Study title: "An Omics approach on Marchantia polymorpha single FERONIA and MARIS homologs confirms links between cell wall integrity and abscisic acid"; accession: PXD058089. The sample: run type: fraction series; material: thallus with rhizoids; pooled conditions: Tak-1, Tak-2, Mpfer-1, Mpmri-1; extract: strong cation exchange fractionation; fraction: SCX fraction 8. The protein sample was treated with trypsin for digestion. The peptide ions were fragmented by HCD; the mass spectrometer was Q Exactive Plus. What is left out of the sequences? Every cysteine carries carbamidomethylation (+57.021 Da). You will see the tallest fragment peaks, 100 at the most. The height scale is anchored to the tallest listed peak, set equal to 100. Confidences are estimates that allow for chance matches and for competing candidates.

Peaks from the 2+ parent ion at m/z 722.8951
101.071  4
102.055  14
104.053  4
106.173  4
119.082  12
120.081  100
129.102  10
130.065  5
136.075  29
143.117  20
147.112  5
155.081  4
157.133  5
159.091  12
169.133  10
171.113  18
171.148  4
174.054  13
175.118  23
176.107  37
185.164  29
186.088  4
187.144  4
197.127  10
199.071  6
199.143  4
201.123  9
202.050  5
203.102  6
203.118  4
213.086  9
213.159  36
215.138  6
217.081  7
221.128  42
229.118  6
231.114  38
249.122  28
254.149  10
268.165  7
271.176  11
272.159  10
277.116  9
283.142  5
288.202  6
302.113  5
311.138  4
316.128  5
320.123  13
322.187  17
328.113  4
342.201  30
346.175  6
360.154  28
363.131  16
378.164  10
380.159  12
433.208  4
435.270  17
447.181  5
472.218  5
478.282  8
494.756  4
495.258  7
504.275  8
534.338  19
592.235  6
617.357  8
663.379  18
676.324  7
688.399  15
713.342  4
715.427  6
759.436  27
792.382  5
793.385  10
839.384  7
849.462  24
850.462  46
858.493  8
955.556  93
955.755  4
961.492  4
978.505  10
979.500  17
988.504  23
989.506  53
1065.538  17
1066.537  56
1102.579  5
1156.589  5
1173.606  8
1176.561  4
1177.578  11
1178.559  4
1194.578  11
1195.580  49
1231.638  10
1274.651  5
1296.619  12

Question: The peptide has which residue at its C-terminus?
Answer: R, arginine.

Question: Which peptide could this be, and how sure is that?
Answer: GLTW[Dioxidation]PVAALSELR, 90%

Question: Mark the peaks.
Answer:
175.118  y1
288.202  y2
504.275  y4
617.357  y5
688.399  y6
759.436  y7
858.493  y8
955.556  y9
478.282  y9^2
1173.606  y10
1274.651  y11
171.113  b2
272.159  b3
271.176  y2-17
1156.589  y10-17
254.149  b3-18
472.218  b4-18
143.117  a2
268.165  PVA internal
433.208  LTW[Dioxidation] internal
102.055  immonium E
159.091  immonium W

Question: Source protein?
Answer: Photosystem I reaction center subunit III (AXG93_3661s1310, A0A176VMU7), residues 252 to 264.

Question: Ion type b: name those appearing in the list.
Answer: b2 and b3.